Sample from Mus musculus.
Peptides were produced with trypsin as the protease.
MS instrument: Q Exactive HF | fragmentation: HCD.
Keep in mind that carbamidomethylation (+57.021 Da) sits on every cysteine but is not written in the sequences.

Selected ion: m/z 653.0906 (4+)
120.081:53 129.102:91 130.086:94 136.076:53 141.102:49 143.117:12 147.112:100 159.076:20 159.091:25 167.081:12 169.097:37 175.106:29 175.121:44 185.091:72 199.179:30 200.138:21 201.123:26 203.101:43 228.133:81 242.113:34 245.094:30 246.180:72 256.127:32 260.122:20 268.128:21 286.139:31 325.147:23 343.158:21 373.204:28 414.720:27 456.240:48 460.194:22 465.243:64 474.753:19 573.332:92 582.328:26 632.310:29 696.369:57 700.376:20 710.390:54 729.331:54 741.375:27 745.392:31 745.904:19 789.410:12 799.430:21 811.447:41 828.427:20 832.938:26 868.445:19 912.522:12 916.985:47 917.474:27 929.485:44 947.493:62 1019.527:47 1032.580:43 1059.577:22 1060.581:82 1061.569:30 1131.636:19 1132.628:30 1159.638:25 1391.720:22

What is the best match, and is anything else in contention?
TTTTTTGLPASSVSTALAHTHPSLTR
Confidence in the match: 0.99

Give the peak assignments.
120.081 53 none
129.102 91 none
130.086 94 none
136.076 53 none
141.102 49 none
143.117 12 none
147.112 100 none
159.076 20 none
159.091 25 none
167.081 12 none
169.097 37 none
175.106 29 a2
175.121 44 y1
185.091 72 b2-H2O
199.179 30 none
200.138 21 none
201.123 26 none
203.101 43 b2
228.133 81 none
242.113 34 int. TTG-H2O
245.094 30 none
246.180 72 none
256.127 32 int. PAS
260.122 20 int. TTG
268.128 21 none
286.139 31 b3-H2O
325.147 23 none
343.158 21 int. PASS
373.204 28 int. TTGL
414.720 27 none
456.240 48 none
460.194 22 none
465.243 64 none
474.753 19 y8++
573.332 92 y5
582.328 26 none
632.310 29 none
696.369 57 y13++
700.376 20 none
710.390 54 y6
729.331 54 none
741.375 27 none
745.392 31 none
745.904 19 y14++
789.410 12 y15++
799.430 21 none
811.447 41 y7
828.427 20 none
832.938 26 y16++
868.445 19 y17++
912.522 12 none
916.985 47 y18++
917.474 27 none
929.485 44 none
947.493 62 none
1019.527 47 y9
1032.580 43 none
1059.577 22 none
1060.581 82 none
1061.569 30 none
1131.636 19 none
1132.628 30 y10
1159.638 25 none
1391.720 22 y13

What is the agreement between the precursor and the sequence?
The error is -4.7 ppm, given a calculated m/z of 653.0937.

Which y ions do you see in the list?
y1, y5, y6, y7, y8, y9, y10, y13, y14, y15, y16, y17 and y18.

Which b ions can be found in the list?
b2.

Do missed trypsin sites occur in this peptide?
Count: 0.